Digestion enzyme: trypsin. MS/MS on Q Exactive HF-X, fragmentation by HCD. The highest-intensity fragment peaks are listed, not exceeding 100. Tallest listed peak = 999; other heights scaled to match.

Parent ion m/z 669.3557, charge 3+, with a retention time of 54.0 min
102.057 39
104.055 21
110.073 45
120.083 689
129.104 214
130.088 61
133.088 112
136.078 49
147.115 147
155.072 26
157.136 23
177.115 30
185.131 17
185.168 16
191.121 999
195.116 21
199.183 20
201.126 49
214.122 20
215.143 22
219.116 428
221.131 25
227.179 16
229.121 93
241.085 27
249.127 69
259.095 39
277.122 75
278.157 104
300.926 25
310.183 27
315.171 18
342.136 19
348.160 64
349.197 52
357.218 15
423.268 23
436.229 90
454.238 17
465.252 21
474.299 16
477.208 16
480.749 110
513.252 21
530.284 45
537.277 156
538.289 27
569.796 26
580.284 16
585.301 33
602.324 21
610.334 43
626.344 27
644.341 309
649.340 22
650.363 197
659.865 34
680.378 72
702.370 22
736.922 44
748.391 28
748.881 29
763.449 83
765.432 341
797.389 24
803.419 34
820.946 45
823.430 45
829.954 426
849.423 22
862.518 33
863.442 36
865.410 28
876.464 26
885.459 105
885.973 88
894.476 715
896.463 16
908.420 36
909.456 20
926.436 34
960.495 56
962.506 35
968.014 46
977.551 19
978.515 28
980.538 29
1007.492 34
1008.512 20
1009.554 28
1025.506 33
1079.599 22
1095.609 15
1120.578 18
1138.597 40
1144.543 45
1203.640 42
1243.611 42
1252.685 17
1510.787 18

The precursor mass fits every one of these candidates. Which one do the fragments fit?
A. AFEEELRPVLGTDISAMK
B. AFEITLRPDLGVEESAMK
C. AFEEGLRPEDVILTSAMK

The peptide is AFEEGLRPEDVILTSAMK (C). Totals of matched b and y ions: 10 for A, 9 for B and 22 for C.

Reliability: 0.99
Labelled peaks:
* 102.057 = Imm-E
* 104.055 = Imm-M
* 120.083 = Imm-F
* 129.104 = y1-H2O
* 130.088 = y1-NH3
* 147.115 = y1
* 191.121 = a2
* 199.183 = internal IL-CO
* 215.143 = internal LT
* 219.116 = b2
* 227.179 = internal IL
* 241.085 = internal EE-H2O
* 249.127 = internal FE-CO
* 259.095 = internal EE
* 277.122 = internal FE
* 278.157 = y2
* 342.136 = internal PED
* 348.160 = b3
* 349.197 = y3
* 436.229 = y4
* 477.208 = b4
* 537.277 = y5
* 602.324 = y11++
* 650.363 = y6
* 680.378 = y12++
* 736.922 = y13++
* 763.449 = y7
* 765.432 = y14++
* 803.419 = b7
* 820.946 = y15-H2O++
* 829.954 = y15++
* 862.518 = y8
* 894.476 = y16++
* 968.014 = y17++
* 977.551 = y9
* 1144.543 = b10
* 1203.640 = y11
* 1243.611 = b11